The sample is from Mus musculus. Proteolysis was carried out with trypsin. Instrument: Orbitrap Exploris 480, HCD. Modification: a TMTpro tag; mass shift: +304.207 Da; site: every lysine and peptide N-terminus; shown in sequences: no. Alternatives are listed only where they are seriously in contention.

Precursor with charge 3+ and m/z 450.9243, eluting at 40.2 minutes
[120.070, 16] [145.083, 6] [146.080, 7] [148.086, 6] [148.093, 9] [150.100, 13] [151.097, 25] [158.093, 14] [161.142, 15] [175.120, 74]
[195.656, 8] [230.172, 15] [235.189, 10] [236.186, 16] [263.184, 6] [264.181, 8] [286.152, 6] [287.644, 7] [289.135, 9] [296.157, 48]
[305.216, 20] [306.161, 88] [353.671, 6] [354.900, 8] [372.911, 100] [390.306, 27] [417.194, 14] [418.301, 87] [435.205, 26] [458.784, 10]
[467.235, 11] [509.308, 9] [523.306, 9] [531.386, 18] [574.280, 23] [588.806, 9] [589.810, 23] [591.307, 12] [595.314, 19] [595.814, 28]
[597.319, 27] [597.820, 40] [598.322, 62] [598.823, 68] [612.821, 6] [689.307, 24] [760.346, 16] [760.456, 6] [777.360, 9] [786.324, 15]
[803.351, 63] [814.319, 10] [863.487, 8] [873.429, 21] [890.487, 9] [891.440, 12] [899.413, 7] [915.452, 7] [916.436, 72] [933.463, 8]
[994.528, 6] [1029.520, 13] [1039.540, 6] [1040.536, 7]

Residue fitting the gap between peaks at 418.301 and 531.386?
Gap: 113.085 | Match: leucine or isoleucine (L/I) | Residue mass: 113.084

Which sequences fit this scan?
IINDREMR
Probability: 99%

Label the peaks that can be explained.
175.12 [y1]; 306.16 [y2]; 435.21 [y3]; 591.31 [y4]; 296.16 [y4++]; 353.67 [y5++]; 933.46 [y7]; 467.24 [y7++]; 418.30 [b1]; 531.39 [b2]; 760.46 [b4]; 458.78 [b5++]; 523.31 [b6++]; 158.09 [y1-NH3]; 289.14 [y2-NH3]; 417.19 [y3-H2O]; 574.28 [y4-NH3]; 287.64 [y4-NH3++]; 689.31 [y5-NH3]; 803.35 [y6-NH3]; 915.45 [y7-H2O]; 916.44 [y7-NH3]; 390.31 [a1]; 286.15 [internal RE]; 305.22 [cleaved tag]